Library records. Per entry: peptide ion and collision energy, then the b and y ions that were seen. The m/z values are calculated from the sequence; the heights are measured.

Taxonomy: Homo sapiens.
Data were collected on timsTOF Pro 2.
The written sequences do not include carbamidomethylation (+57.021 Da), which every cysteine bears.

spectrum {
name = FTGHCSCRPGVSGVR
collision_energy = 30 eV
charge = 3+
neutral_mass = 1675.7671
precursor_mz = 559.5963
209.6241: 5 "y4(2+)"
249.1234: 14 "b2"
306.1448: 27 "b3"
336.1954: 24 "y7(2+)"
418.2408: 20 "y4"
443.2037: 12 "b4"
494.2613: 27 "y9(2+)"
503.7027: 20 "b8(2+)"
517.3093: 5 "y5"
537.7773: 100 "y10(2+)"
574.3307: 20 "y6"
617.7926: 47 "y11(2+)"
671.3835: 35 "y7"
686.3221: 11 "y12(2+)"
690.2664: 27 "b6"
702.3008: 20 "b13(2+)"
714.8328: 42 "y13(2+)"
765.3566: 36 "y14(2+)"
850.2971: 12 "b7"
}

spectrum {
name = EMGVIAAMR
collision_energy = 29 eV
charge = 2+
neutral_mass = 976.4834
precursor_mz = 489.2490
261.0904: 21 "b2"
306.1594: 14 "y2"
318.1118: 27 "b3"
377.1966: 9 "y3"
417.1802: 10 "b4"
448.2337: 57 "y4"
561.3177: 100 "y5"
660.3862: 28 "y6"
717.4076: 68 "y7"
848.4481: 24 "y8"
}

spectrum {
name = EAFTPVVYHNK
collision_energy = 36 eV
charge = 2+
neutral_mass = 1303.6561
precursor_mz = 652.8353
398.2146: 16 "y3"
449.2031: 27 "b4"
561.2780: 68 "y4"
660.3464: 32 "y5"
759.4148: 24 "y6"
856.4676: 100 "y7"
957.5153: 31 "y8"
1104.5836: 16 "y9"
1175.6207: 7 "y10"
}

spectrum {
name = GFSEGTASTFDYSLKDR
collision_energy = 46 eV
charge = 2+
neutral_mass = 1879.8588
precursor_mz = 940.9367
290.1459: 38 "y2"
292.1292: 100 "b3"
418.2408: 15 "y3"
421.1718: 97 "b4"
478.1932: 23 "b5"
531.3250: 55 "y4"
618.3569: 39 "y5"
737.3101: 62 "b8"
781.4203: 35 "y6"
896.4472: 94 "y7"
1043.5156: 36 "y8"
1144.5634: 33 "y9"
1231.5953: 21 "y10"
1302.6324: 71 "y11"
1403.6802: 33 "y12"
1460.7017: 35 "y13"
1676.7762: 15 "y15"
}